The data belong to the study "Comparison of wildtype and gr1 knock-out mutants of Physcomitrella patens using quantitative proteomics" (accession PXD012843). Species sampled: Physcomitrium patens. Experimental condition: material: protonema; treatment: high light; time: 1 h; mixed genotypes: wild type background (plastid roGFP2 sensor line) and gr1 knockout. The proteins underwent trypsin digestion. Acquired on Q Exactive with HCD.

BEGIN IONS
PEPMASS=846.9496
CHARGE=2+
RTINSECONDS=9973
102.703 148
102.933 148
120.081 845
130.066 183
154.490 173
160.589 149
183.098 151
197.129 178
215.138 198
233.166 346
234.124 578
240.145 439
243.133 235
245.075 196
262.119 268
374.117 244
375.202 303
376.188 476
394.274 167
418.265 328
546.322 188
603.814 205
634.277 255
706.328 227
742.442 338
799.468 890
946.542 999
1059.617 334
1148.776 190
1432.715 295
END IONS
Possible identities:
#1 IFDEEIFGPVQSIAK, 99%
Modifications: none; Chemical formula: C79H121N17O24; Theoretical neutral mass: 1691.8770 Da; Matched intensity: 66%; Bonds covered: 8 of 14; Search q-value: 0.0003; Protein match: Aldehyde dehydrogenase domain-containing protein (LOC112281305, A0A2K1KQU3); Residues: 429-443; Organism: Physcomitrium patens; Observed mass: 1691.885 Da; Residues whose order the peaks leave open: I1-F2, P9-V10, S12-K15
Ion assignments: imm(F) at 120.081, int(PV) at 197.129, int(EI-CO) at 215.138, a2 at 233.166, int(EI) at 243.133, int(DE) at 245.075, int(DEE) at 374.117, b3 at 376.188, y4 at 418.265, y5 at 546.322, b5 at 634.277, y7 at 742.442, y8 at 799.468, y9 at 946.542, y10 at 1059.617, y13 at 1432.715